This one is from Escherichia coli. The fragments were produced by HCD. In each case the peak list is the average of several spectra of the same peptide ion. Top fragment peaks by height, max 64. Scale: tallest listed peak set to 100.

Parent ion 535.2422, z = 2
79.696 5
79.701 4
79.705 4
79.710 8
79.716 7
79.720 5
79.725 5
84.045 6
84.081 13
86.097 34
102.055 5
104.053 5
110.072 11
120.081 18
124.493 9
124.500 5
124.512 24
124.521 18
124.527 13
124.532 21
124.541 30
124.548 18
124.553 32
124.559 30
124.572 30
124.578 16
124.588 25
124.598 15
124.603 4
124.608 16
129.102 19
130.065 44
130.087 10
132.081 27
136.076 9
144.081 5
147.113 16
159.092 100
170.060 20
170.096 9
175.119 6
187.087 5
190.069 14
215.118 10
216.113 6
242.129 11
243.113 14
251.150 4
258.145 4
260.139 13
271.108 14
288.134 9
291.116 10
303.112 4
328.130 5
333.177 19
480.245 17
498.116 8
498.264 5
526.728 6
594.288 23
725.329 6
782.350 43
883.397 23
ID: WTGMNFGEK
Confidence: 0.99
Modified residues: none
Formula: C48H68N12O14S
Backbone bonds with an ion: 7 of 8
From protein: Beta-glucuronidase (uidA, P05804)
Protein positions: 588-596
Ions assigned:
79.696 5 none
79.701 4 none
79.705 4 none
79.710 8 none
79.716 7 none
79.720 5 none
79.725 5 none
84.045 6 E-H2O immonium
84.081 13 K-NH3 immonium
86.097 34 none
102.055 5 E immonium
104.053 5 M immonium
110.072 11 none
120.081 18 F immonium
124.493 9 none
124.500 5 none
124.512 24 none
124.521 18 none
124.527 13 none
124.532 21 none
124.541 30 none
124.548 18 none
124.553 32 none
124.559 30 none
124.572 30 none
124.578 16 none
124.588 25 none
124.598 15 none
124.603 4 none
124.608 16 none
129.102 19 y1-H2O
130.065 44 none
130.087 10 y1-NH3
132.081 27 none
136.076 9 none
144.081 5 none
147.113 16 y1
159.092 100 W immonium
170.060 20 none
170.096 9 none
175.119 6 none
187.087 5 none
190.069 14 none
215.118 10 none
216.113 6 none
242.129 11 none
243.113 14 none
251.150 4 none
258.145 4 y2-H2O
260.139 13 a2
271.108 14 none
288.134 9 b2
291.116 10 none
303.112 4 internal GMN
328.130 5 none
333.177 19 y3
480.245 17 y4
498.116 8 none
498.264 5 none
526.728 6 parent-NH3^2
594.288 23 y5
725.329 6 y6
782.350 43 y7
883.397 23 y8